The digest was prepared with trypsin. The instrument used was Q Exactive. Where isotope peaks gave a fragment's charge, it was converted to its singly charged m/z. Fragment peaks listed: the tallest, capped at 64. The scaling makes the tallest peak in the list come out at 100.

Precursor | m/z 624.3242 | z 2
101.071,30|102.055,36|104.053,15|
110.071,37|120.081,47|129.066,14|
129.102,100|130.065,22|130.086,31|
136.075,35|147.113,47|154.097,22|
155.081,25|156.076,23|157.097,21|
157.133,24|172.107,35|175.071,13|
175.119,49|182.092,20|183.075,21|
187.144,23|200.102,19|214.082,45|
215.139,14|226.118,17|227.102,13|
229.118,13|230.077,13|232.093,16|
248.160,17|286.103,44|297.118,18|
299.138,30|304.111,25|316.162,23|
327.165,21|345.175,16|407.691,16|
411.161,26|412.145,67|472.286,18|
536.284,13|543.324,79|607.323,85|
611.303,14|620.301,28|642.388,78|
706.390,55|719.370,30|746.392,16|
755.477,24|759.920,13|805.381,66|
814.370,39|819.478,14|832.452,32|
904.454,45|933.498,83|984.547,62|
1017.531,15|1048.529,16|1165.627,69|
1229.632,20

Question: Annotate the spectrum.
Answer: [(175.119, "y1"), (536.284, "y4"), (607.323, "y5"), (706.390, "y6"), (819.478, "y7"), (200.102, "b2"), (472.286, "y4-CH4SO"), (543.324, "y5-CH4SO"), (642.388, "y6-CH4SO"), (755.477, "y7-CH4SO"), (984.547, "y9-CH4SO"), (182.092, "b2-H2O"), (183.075, "b2-NH3"), (297.118, "b3-NH3"), (411.161, "b4-H2O"), (412.145, "b4-NH3"), (101.071, "a1"), (172.107, "a2"), (104.053, "imm(M)")]

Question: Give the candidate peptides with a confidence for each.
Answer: {"QANDLVATLM(+15.99)R": "confident"}

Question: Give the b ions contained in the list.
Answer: b2.

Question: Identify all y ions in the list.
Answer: y1, y4, y5, y6 and y7.

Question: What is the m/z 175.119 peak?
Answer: At m/z 175.119 the ion is y1, which denotes the last residue (R), charge 1+.

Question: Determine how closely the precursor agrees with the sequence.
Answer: Calc. m/z 624.3243, error -0.1 ppm.